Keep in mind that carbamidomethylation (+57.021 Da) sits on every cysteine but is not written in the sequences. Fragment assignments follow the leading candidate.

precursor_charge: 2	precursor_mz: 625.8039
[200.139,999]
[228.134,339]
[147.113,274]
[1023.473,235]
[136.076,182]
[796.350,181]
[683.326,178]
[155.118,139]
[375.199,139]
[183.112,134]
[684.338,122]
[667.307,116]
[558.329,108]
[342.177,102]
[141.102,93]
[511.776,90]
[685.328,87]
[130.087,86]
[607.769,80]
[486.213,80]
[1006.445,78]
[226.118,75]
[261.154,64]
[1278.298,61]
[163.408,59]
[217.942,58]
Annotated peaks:
147.113	y1 +K
261.154	y2 +N
375.199	y3 +N
667.307	y5 +EY
796.350	y6 +E
1023.473	y8 +NI
228.134	b2 +NI
342.177	b3 +N
130.087	y1-NH3
1006.445	y8-NH3
200.139	a2
136.076	immonium Y
ID: NINIEEYNNK
Match probability: 0.99
Other candidates: none found
Modified residues: none | Calculated mass: 1249.5939 Da | Matched intensity: 67% | Backbone bonds with an ion: 7 of 9 | Precursor neutral mass: 1249.593 Da

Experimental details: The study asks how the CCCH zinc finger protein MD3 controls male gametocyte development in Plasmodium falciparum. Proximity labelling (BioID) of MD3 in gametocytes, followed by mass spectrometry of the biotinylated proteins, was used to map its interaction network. Recorded for this sample: organism: Plasmodium falciparum. The proteins underwent trypsin digestion. Fragmentation technique: HCD.